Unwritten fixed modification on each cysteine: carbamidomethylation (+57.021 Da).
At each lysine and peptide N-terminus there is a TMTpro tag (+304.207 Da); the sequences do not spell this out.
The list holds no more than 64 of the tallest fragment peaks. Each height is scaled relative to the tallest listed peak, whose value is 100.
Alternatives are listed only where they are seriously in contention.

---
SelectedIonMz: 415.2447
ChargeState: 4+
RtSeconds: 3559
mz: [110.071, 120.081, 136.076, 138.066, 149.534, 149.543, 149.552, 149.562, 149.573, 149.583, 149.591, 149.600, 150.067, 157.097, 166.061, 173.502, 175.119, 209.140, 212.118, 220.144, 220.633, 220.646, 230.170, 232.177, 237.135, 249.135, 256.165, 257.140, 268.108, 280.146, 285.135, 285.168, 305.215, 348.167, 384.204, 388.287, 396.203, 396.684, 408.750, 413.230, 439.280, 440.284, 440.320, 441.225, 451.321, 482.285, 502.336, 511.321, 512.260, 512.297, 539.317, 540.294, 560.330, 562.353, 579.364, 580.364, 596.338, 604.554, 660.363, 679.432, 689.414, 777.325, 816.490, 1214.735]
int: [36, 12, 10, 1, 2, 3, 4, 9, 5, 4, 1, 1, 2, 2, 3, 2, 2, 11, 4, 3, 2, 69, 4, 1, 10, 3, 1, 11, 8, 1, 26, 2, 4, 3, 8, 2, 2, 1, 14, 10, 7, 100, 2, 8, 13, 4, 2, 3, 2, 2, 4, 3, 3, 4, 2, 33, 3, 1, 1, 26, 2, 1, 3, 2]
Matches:
1. YAGVFHVEK [99%]
Formula: C66[13C]14H122N14[15N]4O19
Calculated monoisotopic mass: 1656.9485 Da
Precursor mass error: +0.7 ppm
Matched intensity: 65%
Bond coverage: 7 of 8
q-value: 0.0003
Protein: CD44 antigen (Cd44, P15379)
Position in protein: 32-40
Species: Mus musculus
Neutral mass: 1656.950 Da
Peak assignments:
451.321 → y1
580.364 → y2
679.432 → y3
816.490 → y4
408.750 → y4 2+
482.285 → y5 2+
560.330 → y7 2+
539.317 → b2
596.338 → b3
562.353 → y2-H2O
440.284 → a1
511.321 → a2
157.097 → int. GV
209.140 → int. HV-CO
237.135 → int. HV
257.140 → int. FH-CO
285.135 → int. FH
384.204 → int. VFH
441.225 → int. GVFH
110.071 → imm. H
120.081 → imm. F
136.076 → imm. Y
305.215 → whole tag

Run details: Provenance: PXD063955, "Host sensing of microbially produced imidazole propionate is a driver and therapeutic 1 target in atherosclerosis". This one is from Mus musculus. Cleaved with trypsin. The mass spectrometer used was Orbitrap Fusion, with HCD as the fragmentation method.